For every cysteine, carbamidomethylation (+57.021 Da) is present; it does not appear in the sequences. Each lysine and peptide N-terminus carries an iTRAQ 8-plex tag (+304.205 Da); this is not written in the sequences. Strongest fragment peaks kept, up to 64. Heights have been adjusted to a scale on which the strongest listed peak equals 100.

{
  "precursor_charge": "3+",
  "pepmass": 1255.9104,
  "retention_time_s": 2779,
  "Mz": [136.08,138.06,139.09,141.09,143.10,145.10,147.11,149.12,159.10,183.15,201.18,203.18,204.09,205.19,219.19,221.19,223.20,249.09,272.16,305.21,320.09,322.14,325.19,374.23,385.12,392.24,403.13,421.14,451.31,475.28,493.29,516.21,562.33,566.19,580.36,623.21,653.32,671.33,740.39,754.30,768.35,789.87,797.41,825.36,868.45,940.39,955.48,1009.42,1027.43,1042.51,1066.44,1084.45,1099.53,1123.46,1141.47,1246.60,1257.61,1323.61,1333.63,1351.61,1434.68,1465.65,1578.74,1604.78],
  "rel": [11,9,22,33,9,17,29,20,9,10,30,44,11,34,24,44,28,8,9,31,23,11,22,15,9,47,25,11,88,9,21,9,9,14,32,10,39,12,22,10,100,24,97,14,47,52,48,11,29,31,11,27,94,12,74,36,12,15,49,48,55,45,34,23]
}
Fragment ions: 451.31: y1 +K | 580.36: y2 +E | 740.39: y3 +C | 797.41: y4 +G | 868.45: y5 +A | 955.48: y6 +S | 1042.51: y7 +S | 1099.53: y8 +G | 1246.60: y9 +F | 1333.63: y10 +S | 1434.68: y11 +T | 1604.78: y13 +GI | 392.24: b1 +S | 493.29: b2 +T | 653.32: b3 +C | 768.35: b4 +N[Deamidated] | 825.36: b5 +G | 940.39: b6 +D | 1027.43: b7 +S | 1084.45: b8 +G | 1141.47: b9 +G | 1351.61: b11 +PL | 1465.65: b12 +N | 1578.74: b13 +L | 475.28: b2-18 | 1009.42: b7-18 | 1066.44: b8-18 | 1123.46: b9-18 | 1323.61: a11 | 249.09: int. M[Oxidation]T | 272.16: int. GIT | 320.09: int. N[Deamidated]GM[Oxidation] | 322.14: int. TYG | 325.19: int. PLN | 421.14: int. N[Deamidated]GM[Oxidation]T | 136.08: Imm-Y
Assignment: STCN[Deamidated]GDSGGPLNLN[Deamidated]GM[Oxidation]TYGITSFGSSAGCEK
How sure: 0.60
Alternatives: STCN[Deamidated]GDSGGPLNLNGM[Oxidation]TYGITSFGSSAGCEK at M+1 (0.40)

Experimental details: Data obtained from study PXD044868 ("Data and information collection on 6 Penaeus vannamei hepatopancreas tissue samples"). Origin (species): Penaeus vannamei. Conditions of this sample: material: hepatopancreas; treatment: white spot syndrome virus infection; time: 12 h post infection. Digestion was done with trypsin. The instrument was Q Exactive HF.